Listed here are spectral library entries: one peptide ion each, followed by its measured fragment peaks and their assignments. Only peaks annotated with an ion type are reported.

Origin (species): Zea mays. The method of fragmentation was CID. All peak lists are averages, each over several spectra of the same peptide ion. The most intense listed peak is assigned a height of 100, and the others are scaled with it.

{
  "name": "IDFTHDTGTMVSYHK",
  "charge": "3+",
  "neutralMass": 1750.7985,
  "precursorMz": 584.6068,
  "mz_array": [284.166, 382.684, 534.257, 629.276, 633.325, 638.286, 638.786, 688.805, 729.306, 762.341, 764.363, 810.851, 811.343, 819.851, 887.379, 922.433, 970.413, 988.427, 1023.478, 1138.504],
  "intensity_array": [21, 15, 100, 21, 82, 35, 45, 30, 21, 41, 37, 40, 17, 100, 32, 16, 25, 36, 23, 19],
  "annotation": ["y2", "y6^2", "y4", "y11-H2O^2", "y5", "y11^2", "y11^2+i", "y12^2", "b6", "y13^2", "y6", "y14-H2O^2", "y14-NH3^2", "y14^2", "b8", "y8", "b9-H2O", "b9", "y9", "y10"]
}
Conf.: confident, 99%

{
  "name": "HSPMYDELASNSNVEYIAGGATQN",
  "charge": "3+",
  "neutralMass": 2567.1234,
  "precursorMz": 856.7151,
  "mz_array": [261.114, 362.161, 522.718, 547.240, 616.248, 618.275, 666.769, 723.791, 731.358, 773.325, 829.336, 837.847, 860.313, 894.418, 919.379, 973.396, 975.917, 1011.433, 1023.461, 1044.432, 1131.466],
  "intensity_array": [22, 29, 28, 67, 21, 100, 33, 19, 51, 75, 24, 42, 38, 51, 40, 42, 37, 21, 44, 42, 19],
  "annotation": ["y2", "y3", "b9^2", "y6", "b5", "y7", "b12^2", "b13^2", "y8", "b14^2", "b15-NH3^2", "b15^2", "b7", "y9", "b16^2", "b8", "b17^2", "b18^2", "y10", "b9", "b10"]
}
Conf.: confident, 99%

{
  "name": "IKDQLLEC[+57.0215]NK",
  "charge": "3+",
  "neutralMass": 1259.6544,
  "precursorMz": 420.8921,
  "mz_array": [261.152, 357.165, 358.174, 403.165, 404.113, 457.265, 467.255, 468.239, 485.262, 532.212, 550.221, 570.352, 574.284, 580.340, 598.345, 663.307, 711.429, 776.386],
  "intensity_array": [11, 13, 7, 9, 8, 15, 9, 19, 26, 62, 100, 15, 12, 8, 24, 56, 6, 8],
  "annotation": ["y2", "internal-DQL", "internal-DQL+i", "y3-H2O", "internal-EC[+57.0215]N", "a4", "b4-H2O", "b4-NH3", "b4", "y4-H2O", "y4", "a5", "y9^2", "b5-H2O", "b5", "y5", "b6", "y6"]
}
Conf.: confident, 99%

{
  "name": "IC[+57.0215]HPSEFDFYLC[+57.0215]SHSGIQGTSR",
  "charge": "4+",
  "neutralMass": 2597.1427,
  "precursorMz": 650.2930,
  "mz_array": [411.177, 420.209, 493.697, 548.273, 595.264, 718.378, 724.300, 733.337, 805.409, 806.870, 843.377, 864.389, 864.878, 871.369, 986.385, 1029.489, 1133.458],
  "intensity_array": [24, 30, 22, 38, 79, 32, 56, 100, 46, 43, 12, 29, 25, 16, 71, 26, 42],
  "annotation": ["b3", "y4", "b8^2", "y5", "b5", "y7", "b6", "y13^2", "y8", "y14^2", "a7", "y15^2", "y15^2+i", "b7", "b8", "y10", "b9"]
}
Conf.: confident, 99%

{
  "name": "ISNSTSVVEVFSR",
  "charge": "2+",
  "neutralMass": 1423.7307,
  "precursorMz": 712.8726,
  "mz_array": [315.160, 384.182, 402.191, 409.213, 485.227, 503.242, 508.280, 572.259, 590.272, 612.805, 637.321, 647.315, 647.815, 671.325, 672.316, 689.336, 703.855, 704.357, 736.388, 835.455, 922.486, 1023.534, 1110.565, 1224.606, 1311.637],
  "intensity_array": [8, 8, 13, 23, 14, 10, 23, 11, 8, 7, 56, 8, 11, 10, 10, 8, 13, 22, 100, 53, 96, 51, 32, 18, 15],
  "annotation": ["b3", "b4-H2O", "b4", "y3", "b5-H2O", "b5", "y4", "b6-H2O", "b6", "y11^2", "y5", "y12-H2O^2", "y12-NH3^2", "b7-H2O", "b7-NH3", "b7", "precursor-H2O^2", "precursor-NH3^2", "y6", "y7", "y8", "y9", "y10", "y11", "y12"]
}
Conf.: confident, 99%